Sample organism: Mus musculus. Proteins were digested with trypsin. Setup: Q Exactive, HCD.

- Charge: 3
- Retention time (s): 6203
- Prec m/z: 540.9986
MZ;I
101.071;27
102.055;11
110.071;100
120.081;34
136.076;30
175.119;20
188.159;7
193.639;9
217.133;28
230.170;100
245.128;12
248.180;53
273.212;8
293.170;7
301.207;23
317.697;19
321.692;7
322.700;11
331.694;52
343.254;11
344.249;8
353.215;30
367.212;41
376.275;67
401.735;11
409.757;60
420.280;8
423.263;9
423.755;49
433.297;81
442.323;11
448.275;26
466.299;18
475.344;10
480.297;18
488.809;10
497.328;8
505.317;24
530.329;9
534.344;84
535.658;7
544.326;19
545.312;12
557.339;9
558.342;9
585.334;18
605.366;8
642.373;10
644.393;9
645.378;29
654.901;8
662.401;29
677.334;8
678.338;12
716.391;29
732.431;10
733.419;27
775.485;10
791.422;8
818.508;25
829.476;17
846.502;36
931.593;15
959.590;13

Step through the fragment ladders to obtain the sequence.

Charge 3+ and m/z 540.9986 put the neutral mass of the precursor at 1619.974 Da.

y-ion series, C-terminus onward, starting at 19.018 (water plus a proton):
y1 376.275: +357.257 = K(+229.16)
y2 433.297: +57.022 = G
y3 534.344: +101.047 = T
y4 662.401: +128.057 = Q
y5 775.485: +113.084 = L/I
The whole peptide (MH+) lies 845.50 above the last y ion, matching a gap, not read here

b ions in order from the N-terminus, measured from a proton (1.007):
b(n) 733.419: +732.412 = a gap, not read here
b(n) 846.502: +113.083 = L/I
b(n) 959.590: +113.088 = L/I

Reading, N- to C-terminus: (732.412 Da)LLQTGK[+229.1629] (unresolved stretches are given as masses). L stands for leucine or isoleucine, which have the same mass.

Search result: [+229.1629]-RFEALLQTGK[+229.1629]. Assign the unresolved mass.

The gap of 732.412 is [+229.1629]-RFEA, calculated 732.412.
The peptide's calculated mass is 1619.976 Da.

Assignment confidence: 0.99
Peak assignments:
mz,ion
230.170,tag ion
534.344,y3
433.297,y2
376.275,y1
331.694,b3^2
423.755,b5^2
367.212,b4^2
846.502,b5
120.081,immonium F
662.401,y4
645.378,y4-NH3
716.391,b4-NH3
733.419,b4
101.071,immonium Q
818.508,a5
544.326,b7^2
480.297,b6^2
829.476,b5-NH3
931.593,a6
959.590,b6
102.055,immonium E
322.700,y4-H2O^2
775.485,y5
644.393,y4-H2O
193.639,b1^2